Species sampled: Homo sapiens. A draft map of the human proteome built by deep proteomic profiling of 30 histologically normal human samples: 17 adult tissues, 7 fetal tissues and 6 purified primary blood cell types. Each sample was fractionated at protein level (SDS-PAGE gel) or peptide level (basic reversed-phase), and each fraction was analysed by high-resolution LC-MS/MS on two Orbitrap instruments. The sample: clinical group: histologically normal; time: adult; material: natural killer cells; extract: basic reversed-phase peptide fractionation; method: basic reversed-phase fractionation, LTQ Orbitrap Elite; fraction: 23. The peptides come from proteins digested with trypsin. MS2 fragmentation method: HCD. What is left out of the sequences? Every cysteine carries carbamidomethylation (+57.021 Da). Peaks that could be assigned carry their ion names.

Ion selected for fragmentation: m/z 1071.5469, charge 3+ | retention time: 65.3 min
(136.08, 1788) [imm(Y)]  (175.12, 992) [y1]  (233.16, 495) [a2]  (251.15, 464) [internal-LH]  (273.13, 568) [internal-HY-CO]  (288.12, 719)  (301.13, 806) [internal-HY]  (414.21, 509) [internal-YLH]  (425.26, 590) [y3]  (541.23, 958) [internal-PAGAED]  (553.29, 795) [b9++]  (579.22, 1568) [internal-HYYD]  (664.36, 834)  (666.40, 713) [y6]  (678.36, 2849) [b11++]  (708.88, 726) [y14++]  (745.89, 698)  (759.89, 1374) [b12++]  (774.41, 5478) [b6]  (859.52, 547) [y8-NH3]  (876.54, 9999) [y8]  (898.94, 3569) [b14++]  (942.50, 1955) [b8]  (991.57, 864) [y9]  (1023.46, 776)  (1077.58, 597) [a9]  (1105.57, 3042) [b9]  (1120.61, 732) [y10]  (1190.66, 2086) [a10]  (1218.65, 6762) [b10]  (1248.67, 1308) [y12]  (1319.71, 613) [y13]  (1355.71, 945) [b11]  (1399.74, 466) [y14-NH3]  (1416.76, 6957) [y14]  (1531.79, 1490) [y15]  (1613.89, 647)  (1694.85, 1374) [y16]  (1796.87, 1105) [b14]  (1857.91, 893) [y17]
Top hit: FILREDPAYLHYYDPAGAEDPLGAIHLR [near certain, 99%]
PTMs: none; Precursor mass error: +3.0 ppm; Explained intensity: 95%; Bonds covered: 16 of 27; Protein match: Pleckstrin (PLEK, P08567); Species: Homo sapiens; Precursor neutral mass: 3211.619 Da; Stretches of unproven order: F1-D6, P7-A8, G17-A18, P21-L22, G23-I25, H26-L27